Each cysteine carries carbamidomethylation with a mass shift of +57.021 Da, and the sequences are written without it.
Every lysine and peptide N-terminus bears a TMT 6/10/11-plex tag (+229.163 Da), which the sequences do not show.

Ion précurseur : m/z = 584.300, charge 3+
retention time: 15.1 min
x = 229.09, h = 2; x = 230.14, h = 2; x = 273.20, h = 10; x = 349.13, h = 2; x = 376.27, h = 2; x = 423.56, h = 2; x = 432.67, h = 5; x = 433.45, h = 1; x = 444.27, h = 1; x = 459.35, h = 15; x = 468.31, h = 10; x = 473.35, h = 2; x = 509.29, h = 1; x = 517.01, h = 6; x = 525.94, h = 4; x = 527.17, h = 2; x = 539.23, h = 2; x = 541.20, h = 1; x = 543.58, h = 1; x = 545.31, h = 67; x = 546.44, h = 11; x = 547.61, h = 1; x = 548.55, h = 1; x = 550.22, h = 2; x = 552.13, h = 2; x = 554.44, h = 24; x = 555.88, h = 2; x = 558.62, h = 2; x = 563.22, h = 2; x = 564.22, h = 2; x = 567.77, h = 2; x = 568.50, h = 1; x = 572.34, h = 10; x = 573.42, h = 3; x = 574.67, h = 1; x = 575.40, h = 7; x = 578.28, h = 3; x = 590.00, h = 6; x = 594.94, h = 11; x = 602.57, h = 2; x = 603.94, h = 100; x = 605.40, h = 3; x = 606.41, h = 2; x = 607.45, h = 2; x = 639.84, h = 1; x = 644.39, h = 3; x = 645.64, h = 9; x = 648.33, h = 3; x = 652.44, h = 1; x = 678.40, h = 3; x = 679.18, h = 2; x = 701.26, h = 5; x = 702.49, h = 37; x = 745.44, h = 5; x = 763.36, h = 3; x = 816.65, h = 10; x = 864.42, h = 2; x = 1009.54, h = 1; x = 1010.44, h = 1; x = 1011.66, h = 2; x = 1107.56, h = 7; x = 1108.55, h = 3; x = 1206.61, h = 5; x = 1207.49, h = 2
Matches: {"SSLMDTADGVPVSSR": 0.99}
Mods: only the fixed ones; Molecular formula: C69[13C]4H124N19[15N]O27S; Theoretical neutral mass: 1749.8770 Da; Cleavages seen: 7 of 14; Source protein: Disco-interacting protein 2 homolog B (DIP2B, Q9P265); Protein positions: 258-272; Organism: Homo sapiens; Order not shown by the fragments: S1-M4, T6-A7, P11-V12, S13-R15
Labelled peaks: 273.20 y(5)++, 349.13 y(3), 459.35 b(7)-H2O++, 468.31 b(7)++, 525.94 b(8)++, 545.31 y(5), 546.44 y(5) isotope, 554.44 b(9)++, 578.28 p-H2O+++, 594.94 b(10)-H2O++, 603.94 b(10)++, 644.39 y(6), 648.33 b(4), 701.26 y(7), 763.36 b(5), 1107.56 b(9), 1108.55 b(9) isotope, 1206.61 b(10), 1207.49 b(10) isotope

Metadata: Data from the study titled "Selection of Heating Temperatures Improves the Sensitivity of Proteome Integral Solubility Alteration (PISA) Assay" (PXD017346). The sample material stems from Homo sapiens. The sample: material: cell line lysate. Protease: trypsin. MS2 spectra: CID, acquired on Orbitrap Fusion. Fragment tolerance: 0.5 m/z.